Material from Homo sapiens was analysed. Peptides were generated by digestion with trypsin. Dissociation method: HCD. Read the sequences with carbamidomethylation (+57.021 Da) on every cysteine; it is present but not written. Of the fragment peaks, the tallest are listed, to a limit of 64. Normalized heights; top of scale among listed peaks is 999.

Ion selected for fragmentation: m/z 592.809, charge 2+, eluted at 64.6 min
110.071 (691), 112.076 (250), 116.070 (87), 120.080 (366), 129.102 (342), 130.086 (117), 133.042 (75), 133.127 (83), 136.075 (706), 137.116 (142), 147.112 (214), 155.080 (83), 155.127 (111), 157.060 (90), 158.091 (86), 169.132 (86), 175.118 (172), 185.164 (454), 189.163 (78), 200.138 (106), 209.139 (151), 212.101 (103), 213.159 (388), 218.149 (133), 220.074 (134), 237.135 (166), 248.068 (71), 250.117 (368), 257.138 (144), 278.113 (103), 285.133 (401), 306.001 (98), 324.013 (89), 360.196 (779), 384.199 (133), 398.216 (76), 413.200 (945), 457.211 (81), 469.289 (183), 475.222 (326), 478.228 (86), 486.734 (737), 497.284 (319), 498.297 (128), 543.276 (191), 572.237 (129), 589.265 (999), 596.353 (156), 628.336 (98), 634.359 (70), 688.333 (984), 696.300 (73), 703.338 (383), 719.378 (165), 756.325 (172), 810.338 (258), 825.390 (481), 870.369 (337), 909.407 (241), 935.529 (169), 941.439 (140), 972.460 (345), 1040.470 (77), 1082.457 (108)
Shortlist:
#1 VLFHVNN[+0.9840]GAGR: almost certain, 99%
Formula: C52H81N17O15
Monoisotopic mass: 1183.6098 Da
Taxon: Homo sapiens
Residues whose order the peaks leave open: G8-G10
Peaks accounted for:
110.071 imm(H)
120.080 imm(F)
158.091 y1-NH3
175.118 y1
185.164 a2
209.139 int. HV-CO
213.159 b2
237.135 int. HV
257.138 int. FH-CO
285.133 int. FH
360.196 y4
384.199 int. FHV
398.216 int. LFH
413.200 y8²⁺
469.289 a4
475.222 y5
486.734 y9²⁺
497.284 b4
543.276 y10²⁺
572.237 y6-NH3
589.265 y6
596.353 b5
688.333 y7
825.390 y8
972.460 y9